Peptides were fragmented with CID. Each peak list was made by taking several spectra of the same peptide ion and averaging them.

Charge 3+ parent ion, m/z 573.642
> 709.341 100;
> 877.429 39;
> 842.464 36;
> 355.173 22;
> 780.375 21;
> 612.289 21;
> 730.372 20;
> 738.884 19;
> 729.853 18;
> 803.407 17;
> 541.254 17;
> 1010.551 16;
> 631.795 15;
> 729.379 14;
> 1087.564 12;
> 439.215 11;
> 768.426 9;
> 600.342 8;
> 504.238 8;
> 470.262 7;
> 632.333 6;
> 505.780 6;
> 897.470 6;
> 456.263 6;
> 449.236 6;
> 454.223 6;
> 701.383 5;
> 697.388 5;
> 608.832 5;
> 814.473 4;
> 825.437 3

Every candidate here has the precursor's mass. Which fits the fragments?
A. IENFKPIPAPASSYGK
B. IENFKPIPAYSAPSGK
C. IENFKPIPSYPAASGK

The answer is A.

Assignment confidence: near certain
Identified fragments: {"y7++": 355.173, "y9++": 439.215, "y4+": 454.223, "b8++": 470.262, "b4+": 504.238, "b9++": 505.780, "y5+": 541.254, "y6+": 612.289, "b5+": 632.333, "a6+": 701.383, "y7+": 709.341, "b6+": 729.379, "y14-NH3++": 730.372, "y14++": 738.884, "y8+": 780.375, "y15++": 803.407, "a7+": 814.473, "b7-NH3+": 825.437, "b7+": 842.464, "y9+": 877.429, "b9+": 1010.551, "y11+": 1087.564}